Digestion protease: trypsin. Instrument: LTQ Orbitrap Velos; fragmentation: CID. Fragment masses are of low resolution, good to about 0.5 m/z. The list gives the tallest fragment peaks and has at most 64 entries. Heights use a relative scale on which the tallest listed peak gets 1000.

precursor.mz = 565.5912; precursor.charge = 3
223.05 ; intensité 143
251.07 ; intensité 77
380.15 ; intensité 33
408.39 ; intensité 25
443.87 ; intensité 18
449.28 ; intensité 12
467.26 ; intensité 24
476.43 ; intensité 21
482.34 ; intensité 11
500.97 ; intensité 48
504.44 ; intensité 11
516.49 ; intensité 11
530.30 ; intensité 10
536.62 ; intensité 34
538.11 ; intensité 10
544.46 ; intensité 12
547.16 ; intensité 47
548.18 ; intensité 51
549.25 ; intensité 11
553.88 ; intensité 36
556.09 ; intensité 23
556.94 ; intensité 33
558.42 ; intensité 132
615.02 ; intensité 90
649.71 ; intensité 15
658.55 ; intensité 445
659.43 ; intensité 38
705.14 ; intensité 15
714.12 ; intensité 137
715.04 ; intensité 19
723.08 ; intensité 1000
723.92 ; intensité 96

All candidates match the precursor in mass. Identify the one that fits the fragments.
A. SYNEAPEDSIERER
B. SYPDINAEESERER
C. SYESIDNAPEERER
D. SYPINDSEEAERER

(C)

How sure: confident, 99%
What each peak is: y(6)^2 at 408.39, y(8)^2 at 500.97, y(9)^2 at 558.42, y(10)^2 at 615.02, y(11)^2 at 658.55, y(12)^2 at 723.08, b(2) at 251.07, b(3) at 380.15, b(4) at 467.26, b(10)^2 at 553.88, y(12)-18^2 at 714.12, a(2) at 223.05